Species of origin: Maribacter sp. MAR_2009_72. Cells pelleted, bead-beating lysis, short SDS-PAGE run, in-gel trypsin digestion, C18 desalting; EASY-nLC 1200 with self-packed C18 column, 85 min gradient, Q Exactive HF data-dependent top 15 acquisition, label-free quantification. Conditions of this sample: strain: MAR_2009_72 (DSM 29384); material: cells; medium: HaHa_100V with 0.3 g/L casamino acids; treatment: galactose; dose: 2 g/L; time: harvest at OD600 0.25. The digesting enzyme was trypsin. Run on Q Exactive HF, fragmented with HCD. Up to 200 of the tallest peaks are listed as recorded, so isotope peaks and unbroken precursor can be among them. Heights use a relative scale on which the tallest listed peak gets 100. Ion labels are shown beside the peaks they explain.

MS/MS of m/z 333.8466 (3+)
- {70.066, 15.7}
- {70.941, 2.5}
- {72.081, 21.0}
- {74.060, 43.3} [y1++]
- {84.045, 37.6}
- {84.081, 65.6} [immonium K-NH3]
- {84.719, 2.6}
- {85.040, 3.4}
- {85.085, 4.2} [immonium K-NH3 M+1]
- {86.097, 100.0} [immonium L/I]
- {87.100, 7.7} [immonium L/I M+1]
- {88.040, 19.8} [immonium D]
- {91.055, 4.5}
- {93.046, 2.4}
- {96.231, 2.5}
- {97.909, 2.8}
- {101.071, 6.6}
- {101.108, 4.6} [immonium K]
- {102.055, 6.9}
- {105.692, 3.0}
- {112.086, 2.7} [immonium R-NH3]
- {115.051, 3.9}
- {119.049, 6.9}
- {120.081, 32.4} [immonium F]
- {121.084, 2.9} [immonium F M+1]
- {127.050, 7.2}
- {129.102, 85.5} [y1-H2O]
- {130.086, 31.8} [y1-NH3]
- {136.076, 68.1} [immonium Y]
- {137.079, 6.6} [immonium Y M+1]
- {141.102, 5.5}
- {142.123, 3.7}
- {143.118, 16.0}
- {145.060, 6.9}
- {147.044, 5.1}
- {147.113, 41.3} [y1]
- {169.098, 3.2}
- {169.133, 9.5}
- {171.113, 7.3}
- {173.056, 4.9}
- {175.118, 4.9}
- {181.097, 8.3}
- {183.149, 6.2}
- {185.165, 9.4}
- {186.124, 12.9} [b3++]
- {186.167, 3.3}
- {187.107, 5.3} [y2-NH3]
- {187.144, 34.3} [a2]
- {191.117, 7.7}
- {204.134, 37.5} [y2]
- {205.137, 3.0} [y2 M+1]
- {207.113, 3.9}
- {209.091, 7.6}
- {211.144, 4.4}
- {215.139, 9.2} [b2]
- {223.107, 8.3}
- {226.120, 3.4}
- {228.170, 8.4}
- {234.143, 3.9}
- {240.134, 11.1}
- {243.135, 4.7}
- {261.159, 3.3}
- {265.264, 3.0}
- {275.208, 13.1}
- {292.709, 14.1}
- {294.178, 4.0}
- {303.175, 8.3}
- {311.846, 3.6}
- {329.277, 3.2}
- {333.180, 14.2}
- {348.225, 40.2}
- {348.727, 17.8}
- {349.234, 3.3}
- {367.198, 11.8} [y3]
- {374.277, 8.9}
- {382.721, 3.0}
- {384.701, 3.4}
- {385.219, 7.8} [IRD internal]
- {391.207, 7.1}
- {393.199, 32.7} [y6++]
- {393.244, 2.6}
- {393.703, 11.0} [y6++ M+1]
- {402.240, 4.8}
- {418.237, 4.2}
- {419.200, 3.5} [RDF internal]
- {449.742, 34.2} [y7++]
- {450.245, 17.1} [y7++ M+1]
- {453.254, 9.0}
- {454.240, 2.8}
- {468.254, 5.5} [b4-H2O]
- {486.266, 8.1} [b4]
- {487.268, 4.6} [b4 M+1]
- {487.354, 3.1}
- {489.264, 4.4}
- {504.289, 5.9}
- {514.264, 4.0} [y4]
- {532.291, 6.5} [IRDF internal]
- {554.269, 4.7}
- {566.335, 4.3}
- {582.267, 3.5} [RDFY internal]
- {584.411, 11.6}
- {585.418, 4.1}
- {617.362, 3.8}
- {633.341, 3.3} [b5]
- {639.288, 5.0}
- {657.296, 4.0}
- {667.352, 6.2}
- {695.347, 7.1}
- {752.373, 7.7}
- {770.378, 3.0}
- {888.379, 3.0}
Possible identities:
1. TIRDFYGK | 99%
Elemental formula: C46H70N12O13 | Error: -0.6 ppm | Share of listed intensity explained: 59% | Cleavages seen: 7 of 7 | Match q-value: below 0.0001 | Precursor neutral mass: 998.518 Da